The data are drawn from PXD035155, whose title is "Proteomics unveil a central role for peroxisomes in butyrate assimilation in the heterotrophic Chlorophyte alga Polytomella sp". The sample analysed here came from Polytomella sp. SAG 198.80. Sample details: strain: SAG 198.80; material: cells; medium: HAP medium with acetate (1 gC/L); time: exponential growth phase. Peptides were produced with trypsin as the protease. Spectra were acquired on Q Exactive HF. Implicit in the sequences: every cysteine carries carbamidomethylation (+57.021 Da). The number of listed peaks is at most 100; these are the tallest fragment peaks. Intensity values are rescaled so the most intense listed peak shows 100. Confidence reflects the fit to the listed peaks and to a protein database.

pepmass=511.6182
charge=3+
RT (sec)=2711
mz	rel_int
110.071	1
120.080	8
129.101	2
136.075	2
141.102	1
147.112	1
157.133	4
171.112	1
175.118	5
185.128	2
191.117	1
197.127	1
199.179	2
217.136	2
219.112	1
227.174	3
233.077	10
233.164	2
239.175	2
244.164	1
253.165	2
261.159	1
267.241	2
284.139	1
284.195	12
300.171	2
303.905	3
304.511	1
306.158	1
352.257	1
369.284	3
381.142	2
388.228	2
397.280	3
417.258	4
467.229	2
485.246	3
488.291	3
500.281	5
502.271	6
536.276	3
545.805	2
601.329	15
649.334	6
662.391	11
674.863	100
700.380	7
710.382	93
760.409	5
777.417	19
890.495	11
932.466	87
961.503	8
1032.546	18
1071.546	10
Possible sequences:
* LAFLRPWFNVNR [confident, 99%]
Mods: none; Formula: C74H109N21O15; Monoisotopic mass: 1531.8412 Da; Error: -5.5 ppm; Intensity explained: 70%; Cleavages seen: 8 of 11; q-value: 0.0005; Neutral mass: 1531.833 Da; Order taken from the database: L4-R5, P6-W7, V10-N11
Identified fragments:
y10²⁺ 674.863
y11²⁺ 710.382
y7 932.466
y9²⁺ 601.329
y8-NH3 1071.546
immonium F 120.080
y5 649.334
y4 502.271
y1 175.118
int(FLR) 417.258
a2 157.133
int(AFLR) 488.291
y4-NH3 485.246
y8-NH3²⁺ 536.276
b2 185.128
int(FL-CO) 233.164
y3 388.228
int(AF) 219.112
int(PW) 284.139
int(AF-CO) 191.117
int(FL) 261.159